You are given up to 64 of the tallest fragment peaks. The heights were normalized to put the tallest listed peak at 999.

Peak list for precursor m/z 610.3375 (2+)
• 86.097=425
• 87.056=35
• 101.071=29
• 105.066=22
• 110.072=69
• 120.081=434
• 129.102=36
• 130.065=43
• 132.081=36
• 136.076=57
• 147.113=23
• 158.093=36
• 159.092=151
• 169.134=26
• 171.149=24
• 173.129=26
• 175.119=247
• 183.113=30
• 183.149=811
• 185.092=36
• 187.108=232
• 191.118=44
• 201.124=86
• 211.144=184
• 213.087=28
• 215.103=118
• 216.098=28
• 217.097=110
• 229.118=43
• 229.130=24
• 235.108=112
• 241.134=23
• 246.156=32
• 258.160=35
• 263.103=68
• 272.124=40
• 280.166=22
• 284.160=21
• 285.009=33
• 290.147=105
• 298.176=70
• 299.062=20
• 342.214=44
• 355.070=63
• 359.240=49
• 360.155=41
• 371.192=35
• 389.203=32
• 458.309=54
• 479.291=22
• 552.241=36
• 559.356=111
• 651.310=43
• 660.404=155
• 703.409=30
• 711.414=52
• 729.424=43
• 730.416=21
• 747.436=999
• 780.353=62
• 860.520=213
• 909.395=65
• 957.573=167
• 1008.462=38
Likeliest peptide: FDPISTTVLAR, near certain
Calculated monoisotopic mass: 1218.6608 Da
Precursor mass error: -0.3 ppm
Intensity explained: 72%
Bond coverage: 9 of 10
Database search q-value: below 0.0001
Observed mass: 1218.660 Da
Peaks accounted for:
747.436 → y7
183.149 → int(PI-CO)
120.081 → imm. F
86.097 → imm. L/I
175.119 → y1
860.520 → y8
211.144 → int(PI)
957.573 → y9
660.404 → y6
235.108 → a2
559.356 → y5
201.124 → int(IS)
298.176 → int(PIS)
263.103 → b2
458.309 → y4
359.240 → y3
342.214 → y3-NH3
729.424 → y7-H2O
360.155 → b3
185.092 → int(DP-CO)
158.093 → y1-NH3
389.203 → int(STTV)
246.156 → y2
183.113 → int(IS-H2O)
213.087 → int(DP)
173.129 → int(IS-CO)
229.130 → y2-NH3
479.291 → y9++
280.166 → int(PIS-H2O)
730.416 → y7-NH3

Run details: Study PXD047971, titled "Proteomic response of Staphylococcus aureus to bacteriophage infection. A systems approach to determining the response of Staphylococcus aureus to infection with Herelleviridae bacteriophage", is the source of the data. Biological source: Staphylococcus aureus. Digestion was done with trypsin. Mass spectrometer: Q Exactive HF.